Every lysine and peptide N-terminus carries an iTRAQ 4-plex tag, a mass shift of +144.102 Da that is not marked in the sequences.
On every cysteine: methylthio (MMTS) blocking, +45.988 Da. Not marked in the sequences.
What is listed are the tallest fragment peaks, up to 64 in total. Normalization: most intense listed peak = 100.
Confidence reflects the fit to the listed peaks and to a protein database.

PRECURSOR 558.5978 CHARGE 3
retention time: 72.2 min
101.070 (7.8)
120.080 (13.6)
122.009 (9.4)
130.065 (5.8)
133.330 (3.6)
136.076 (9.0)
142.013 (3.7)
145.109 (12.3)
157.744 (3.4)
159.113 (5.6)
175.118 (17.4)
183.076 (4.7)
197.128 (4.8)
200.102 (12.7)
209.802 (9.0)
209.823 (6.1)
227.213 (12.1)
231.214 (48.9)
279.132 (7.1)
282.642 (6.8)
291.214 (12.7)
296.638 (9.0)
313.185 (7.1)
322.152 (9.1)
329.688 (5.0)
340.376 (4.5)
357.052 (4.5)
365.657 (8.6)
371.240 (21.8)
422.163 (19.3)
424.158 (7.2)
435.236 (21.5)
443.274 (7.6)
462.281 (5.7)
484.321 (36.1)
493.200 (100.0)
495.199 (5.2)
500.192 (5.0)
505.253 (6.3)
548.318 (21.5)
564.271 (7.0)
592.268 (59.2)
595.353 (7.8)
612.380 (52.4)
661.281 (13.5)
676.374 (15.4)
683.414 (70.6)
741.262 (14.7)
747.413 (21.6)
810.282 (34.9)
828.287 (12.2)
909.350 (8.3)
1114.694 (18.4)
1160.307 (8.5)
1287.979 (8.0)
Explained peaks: 101.070 (imm Q), 145.109 (cleaved tag), 175.118 (y_1), 200.102 (QA internal), 313.185 (AQI internal), 322.152 (y_2), 371.240 (y_3-CH4SO), 422.163 (b_2), 435.236 (y_3), 484.321 (y_4-CH4SO), 493.200 (b_3), 548.318 (y_4), 564.271 (a_4), 592.268 (b_4), 612.380 (y_5-CH4SO), 676.374 (y_5), 683.414 (y_6-CH4SO), 741.262 (b_5), 747.413 (y_6), 810.282 (b_6-H2O), 828.287 (b_6), 909.350 (b_7-H2O)
Matches:
* CQAVCSVAQIIM(ox)R	0.99
Elemental formula: C64[13C]3H120N19[15N]O19S5 | Theoretical neutral mass: 1672.7713 Da | Precursor error: +0.2 ppm | Share of listed intensity explained: 67% | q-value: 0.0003 | Stretches of unproven order: C1-Q2

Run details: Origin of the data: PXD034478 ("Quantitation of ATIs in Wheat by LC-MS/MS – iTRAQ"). Species in the dataset: Triticum aestivum and Triticum turgidum subsp. durum. Proteins were proteolysed with trypsin. The spectra were recorded on Q Exactive HF.